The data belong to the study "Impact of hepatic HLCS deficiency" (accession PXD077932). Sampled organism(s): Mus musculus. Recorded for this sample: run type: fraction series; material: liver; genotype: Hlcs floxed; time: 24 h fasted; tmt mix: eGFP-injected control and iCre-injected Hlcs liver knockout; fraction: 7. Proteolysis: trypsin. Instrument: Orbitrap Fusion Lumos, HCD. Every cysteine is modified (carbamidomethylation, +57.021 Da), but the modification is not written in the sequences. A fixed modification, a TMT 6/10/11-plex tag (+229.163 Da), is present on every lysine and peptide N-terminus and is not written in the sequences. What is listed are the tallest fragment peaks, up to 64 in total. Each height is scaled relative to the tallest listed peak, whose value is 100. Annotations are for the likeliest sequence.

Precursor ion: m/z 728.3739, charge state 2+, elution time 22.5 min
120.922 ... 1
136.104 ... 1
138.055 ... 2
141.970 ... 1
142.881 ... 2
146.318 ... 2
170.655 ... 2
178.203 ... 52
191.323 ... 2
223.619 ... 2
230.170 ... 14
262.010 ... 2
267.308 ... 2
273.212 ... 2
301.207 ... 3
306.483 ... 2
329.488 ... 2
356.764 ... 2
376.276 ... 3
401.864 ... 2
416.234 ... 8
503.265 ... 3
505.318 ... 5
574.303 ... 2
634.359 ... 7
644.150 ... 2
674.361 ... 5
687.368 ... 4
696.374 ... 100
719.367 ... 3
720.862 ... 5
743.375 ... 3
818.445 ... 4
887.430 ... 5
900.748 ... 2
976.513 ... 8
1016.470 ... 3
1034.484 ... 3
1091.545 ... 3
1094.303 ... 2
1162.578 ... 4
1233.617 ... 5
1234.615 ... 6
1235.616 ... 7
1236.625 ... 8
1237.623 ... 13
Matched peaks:
y1 +K 376.28
y2 +E 505.32
y3 +E 634.36
b1 +A 301.21
b2 +D 416.23
b3 +S 503.27
b4 +A 574.30
y5-CH4SO 818.45
y7-CH4SO 976.51
y8-CH4SO 1091.55
b7-CH4SO 887.43
b8-CH4SO 1016.47
a1 273.21
parent-CH4SO++ 696.37
parent-H2O++ 719.37
whole tag 230.17
Candidate peptides:
- ADSAM(+15.99)TEEK - 90%
Error: +0.3 ppm
Explained intensity: 54%
Backbone bonds with an ion: 7 of 8
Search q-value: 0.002
Protein match: Solute carrier family 2, facilitated glucose transporter member 9 (Slc2a9, Q3T9X0)
Location: 508-516
Protein's organism: Mus musculus
Neutral mass: 1454.733 Da
Order not fixed by the main ion series: M5-T6